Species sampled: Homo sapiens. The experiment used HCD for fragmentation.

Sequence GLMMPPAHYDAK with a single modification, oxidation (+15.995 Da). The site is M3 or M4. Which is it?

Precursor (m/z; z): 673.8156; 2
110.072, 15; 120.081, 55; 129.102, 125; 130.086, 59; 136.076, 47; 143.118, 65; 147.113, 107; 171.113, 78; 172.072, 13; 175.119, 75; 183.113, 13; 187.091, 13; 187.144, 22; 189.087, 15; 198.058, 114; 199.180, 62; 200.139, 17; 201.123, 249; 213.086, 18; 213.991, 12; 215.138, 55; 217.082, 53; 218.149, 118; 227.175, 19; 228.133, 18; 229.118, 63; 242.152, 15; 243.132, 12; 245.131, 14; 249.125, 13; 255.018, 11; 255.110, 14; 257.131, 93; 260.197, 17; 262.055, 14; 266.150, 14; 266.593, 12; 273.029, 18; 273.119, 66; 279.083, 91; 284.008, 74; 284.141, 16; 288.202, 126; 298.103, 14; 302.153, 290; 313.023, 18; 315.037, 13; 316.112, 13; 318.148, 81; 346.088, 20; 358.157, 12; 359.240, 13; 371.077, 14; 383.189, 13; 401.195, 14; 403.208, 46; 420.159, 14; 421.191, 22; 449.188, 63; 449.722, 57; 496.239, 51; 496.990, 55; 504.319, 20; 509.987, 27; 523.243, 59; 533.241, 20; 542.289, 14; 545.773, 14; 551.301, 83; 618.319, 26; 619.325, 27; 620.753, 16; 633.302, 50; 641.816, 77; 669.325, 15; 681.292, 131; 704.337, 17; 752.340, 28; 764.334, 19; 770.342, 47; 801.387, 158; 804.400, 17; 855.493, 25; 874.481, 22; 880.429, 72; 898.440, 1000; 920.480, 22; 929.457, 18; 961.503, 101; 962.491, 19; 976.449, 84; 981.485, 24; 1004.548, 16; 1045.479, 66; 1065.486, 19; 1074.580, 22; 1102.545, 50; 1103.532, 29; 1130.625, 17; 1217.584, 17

It sits on M4: GLMM[Oxidation]PPAHYDAK. Fits M4, not M3: b3 at 302.153, y9^2 at 523.243 and y9 at 1045.479.

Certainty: secure, 99%
Annotated peaks:
y1 147.11
y2 218.15
y4 496.24
y5 633.30
y6 704.34
y7 801.39
y7^2 401.20
y8 898.44
y8^2 449.72
y9 1045.48
y9^2 523.24
b2 171.11
b3 302.15
b4 449.19
y1-H2O 129.10
y1-NH3 130.09
y2-H2O 200.14
y2-NH3 201.12
y8-H2O 880.43
y9-CH4SO 981.49
b3-H2O 284.14
b10-CH4SO 1065.49
a2 143.12
a4 421.19
prec-CH4SO^2 641.82
LM internal 245.13
PPA internal 266.15
MM[Oxidation] internal 279.08
PPAH internal 403.21
H immonium 110.07
Y immonium 136.08